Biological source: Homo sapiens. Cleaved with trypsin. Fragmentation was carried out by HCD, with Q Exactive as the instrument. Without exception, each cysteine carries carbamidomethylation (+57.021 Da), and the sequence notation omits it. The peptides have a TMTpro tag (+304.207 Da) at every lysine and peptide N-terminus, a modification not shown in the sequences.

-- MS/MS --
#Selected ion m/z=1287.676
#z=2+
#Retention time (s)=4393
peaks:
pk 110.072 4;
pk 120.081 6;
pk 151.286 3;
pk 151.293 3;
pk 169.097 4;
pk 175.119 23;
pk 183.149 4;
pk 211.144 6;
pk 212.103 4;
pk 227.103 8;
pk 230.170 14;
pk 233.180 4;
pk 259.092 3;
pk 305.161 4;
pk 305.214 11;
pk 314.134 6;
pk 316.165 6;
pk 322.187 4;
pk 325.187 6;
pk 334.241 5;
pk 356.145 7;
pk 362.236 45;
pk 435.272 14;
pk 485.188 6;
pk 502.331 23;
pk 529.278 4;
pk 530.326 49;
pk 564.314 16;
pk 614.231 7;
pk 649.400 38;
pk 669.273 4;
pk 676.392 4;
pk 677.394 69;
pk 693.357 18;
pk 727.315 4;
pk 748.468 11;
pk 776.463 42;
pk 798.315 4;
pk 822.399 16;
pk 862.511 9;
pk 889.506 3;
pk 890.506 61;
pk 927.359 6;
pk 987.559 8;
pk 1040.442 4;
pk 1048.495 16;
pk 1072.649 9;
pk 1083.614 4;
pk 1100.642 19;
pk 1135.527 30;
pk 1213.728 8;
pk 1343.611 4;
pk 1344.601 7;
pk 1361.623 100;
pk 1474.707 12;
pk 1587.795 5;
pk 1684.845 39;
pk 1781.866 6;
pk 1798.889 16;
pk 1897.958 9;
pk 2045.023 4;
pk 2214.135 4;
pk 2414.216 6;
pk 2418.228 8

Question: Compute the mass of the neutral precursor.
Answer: Multiplying (m/z − 1.00728) by 2 gives a neutral mass of 2573.337 Da.

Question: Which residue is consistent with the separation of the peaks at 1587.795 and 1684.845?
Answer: Peak-to-peak difference 97.050; matches proline (P), residue mass 97.053.

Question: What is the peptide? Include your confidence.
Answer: GPAFVNPLIPESPEEEELFR [firm, 99%]

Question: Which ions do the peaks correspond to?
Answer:
* 120.081 = immonium F
* 169.097 = internal PA
* 175.119 = y1
* 183.149 = internal PL-CO
* 211.144 = internal PL
* 212.103 = internal NP
* 227.103 = internal PE
* 259.092 = internal EE
* 305.161 = y2-NH3
* 305.214 = cleaved tag
* 314.134 = internal PES
* 316.165 = internal PAF
* 322.187 = y2
* 325.187 = internal NPL
* 334.241 = a1
* 356.145 = internal PEE
* 362.236 = b1
* 435.272 = y3
* 485.188 = internal PEEE
* 502.331 = a3
* 529.278 = internal PAFVN
* 530.326 = b3
* 564.314 = y4
* 614.231 = internal PEEEE
* 649.400 = a4
* 669.273 = internal PESPEE
* 677.394 = b4
* 693.357 = y5
* 727.315 = internal PEEEEL
* 748.468 = a5
* 776.463 = b5
* 822.399 = y6
* 862.511 = a6
* 890.506 = b6
* 987.559 = b7
* 1048.495 = y8
* 1072.649 = a8
* 1083.614 = b8-NH3
* 1100.642 = b8
* 1135.527 = y9
* 1213.728 = b9
* 1343.611 = y11-H2O
* 1344.601 = y11-NH3
* 1361.623 = y11
* 1474.707 = y12
* 1587.795 = y13
* 1684.845 = y14
* 1781.866 = y15-NH3
* 1798.889 = y15
* 1897.958 = y16
* 2045.023 = y17

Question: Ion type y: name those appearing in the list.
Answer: y1, y2, y3, y4, y5, y6, y8, y9, y11, y12, y13, y14, y15, y16 and y17.

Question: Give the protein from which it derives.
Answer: Acyl-coenzyme A thioesterase 9, mitochondrial (ACOT9, Q9Y305), residues 212 to 231.